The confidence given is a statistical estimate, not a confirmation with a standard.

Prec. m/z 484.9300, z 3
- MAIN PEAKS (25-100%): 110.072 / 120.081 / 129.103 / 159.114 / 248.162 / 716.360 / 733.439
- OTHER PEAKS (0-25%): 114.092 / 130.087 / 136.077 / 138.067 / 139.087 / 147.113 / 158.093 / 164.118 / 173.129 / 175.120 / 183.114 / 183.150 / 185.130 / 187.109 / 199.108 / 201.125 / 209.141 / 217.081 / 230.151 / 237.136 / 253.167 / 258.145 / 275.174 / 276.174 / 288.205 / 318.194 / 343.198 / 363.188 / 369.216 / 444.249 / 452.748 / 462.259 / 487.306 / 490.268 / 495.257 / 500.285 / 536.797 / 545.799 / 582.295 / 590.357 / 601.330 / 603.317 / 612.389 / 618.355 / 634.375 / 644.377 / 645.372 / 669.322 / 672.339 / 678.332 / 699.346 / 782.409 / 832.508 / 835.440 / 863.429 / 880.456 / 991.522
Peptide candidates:
- IRETTDFKVDTK | high
Precursor error: +4.2 ppm
Cleavages seen: 8 of 11
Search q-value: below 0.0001
Source protein: Filamin-B (FLNB, O75369)
Location: 469-480
Measured neutral mass: 1451.768 Da
Matched peaks:
- y1-H2O, 129.103
- b6, 716.360
- y2, 248.162
- Imm-F, 120.081
- y1, 147.113
- y1-NH3, 130.087
- b7, 863.429
- y4, 462.259
- y2-H2O, 230.151
- y5, 590.357
- b10++, 603.317
- internal DFKV, 490.268
- y3, 363.188
- b2-NH3, 253.167
- y6++, 369.216
- b9-H2O++, 536.797
- b4, 500.285
- b5, 601.330
- internal KVD, 343.198
- a7, 835.440
- b8, 991.522
- y4-H2O, 444.249
- b9++, 545.799

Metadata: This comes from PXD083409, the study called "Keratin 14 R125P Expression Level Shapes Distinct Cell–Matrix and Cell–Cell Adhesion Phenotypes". organism=Homo sapiens. The sample: material: integrin adhesion complexes from keratinocytes; time: 72 h culture; extract: DTBP-crosslinked integrin adhesion complex isolation, in-gel trypsin digestion. Proteolysis was carried out with trypsin. MS instrument: Q Exactive HF.